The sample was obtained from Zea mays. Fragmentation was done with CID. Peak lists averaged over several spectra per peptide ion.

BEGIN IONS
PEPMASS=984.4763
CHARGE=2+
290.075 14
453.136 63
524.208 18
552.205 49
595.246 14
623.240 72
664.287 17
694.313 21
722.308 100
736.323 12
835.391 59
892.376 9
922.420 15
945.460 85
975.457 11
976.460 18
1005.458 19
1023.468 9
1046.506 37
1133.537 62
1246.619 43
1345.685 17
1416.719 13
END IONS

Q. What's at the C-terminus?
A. K, that is, lysine.

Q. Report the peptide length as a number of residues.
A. 17 residues in total.

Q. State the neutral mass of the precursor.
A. M = (m/z − 1.00728) × 2 = 1966.938 Da.

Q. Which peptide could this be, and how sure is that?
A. C(+57.02)EYVAVLSTPALC(+57.02)VEEK
Reliability: 99%

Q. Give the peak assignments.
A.
  290.075 b2
  453.136 b3
  524.208 a4
  552.205 b4
  595.246 a5
  623.240 b5
  664.287 y5
  694.313 a6
  722.308 b6
  835.391 b7
  922.420 b8
  945.460 y8
  975.457 precursor-H2O++
  1005.458 b9-H2O
  1023.468 b9
  1046.506 y9
  1133.537 y10
  1246.619 y11
  1345.685 y12
  1416.719 y13

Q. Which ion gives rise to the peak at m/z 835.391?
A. The peak at m/z 835.391 is assigned to b7, which represents the first 7 residues (CEYVAVL), charge 1+.